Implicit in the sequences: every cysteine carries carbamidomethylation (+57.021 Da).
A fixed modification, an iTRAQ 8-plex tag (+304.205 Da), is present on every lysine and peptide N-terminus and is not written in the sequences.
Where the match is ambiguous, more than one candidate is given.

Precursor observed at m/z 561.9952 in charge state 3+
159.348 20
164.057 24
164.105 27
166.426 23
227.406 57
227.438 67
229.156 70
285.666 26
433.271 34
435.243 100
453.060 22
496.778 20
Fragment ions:
229.156,y2 +PL
433.271,b1 +Q
285.666,b2++ +H
435.243,b5++ +LEG
Candidate peptides:
  QHLEGILNFVPL, probability 0.90
Chemical formula: C72[13C]7H126N19[15N]O20
Calculated monoisotopic mass: 1682.9662 Da
Explained intensity: 47%
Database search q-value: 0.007

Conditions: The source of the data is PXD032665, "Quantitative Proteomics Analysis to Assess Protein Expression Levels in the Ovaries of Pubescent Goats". Taxonomy: Capra hircus. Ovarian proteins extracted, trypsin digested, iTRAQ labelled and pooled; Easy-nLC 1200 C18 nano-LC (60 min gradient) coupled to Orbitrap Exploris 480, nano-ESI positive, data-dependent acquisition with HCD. Sample conditions: strain: Anhui white goat; material: ovary; itraq mix: prepubertal and pubertal ovaries. Digestion of the proteins employed trypsin.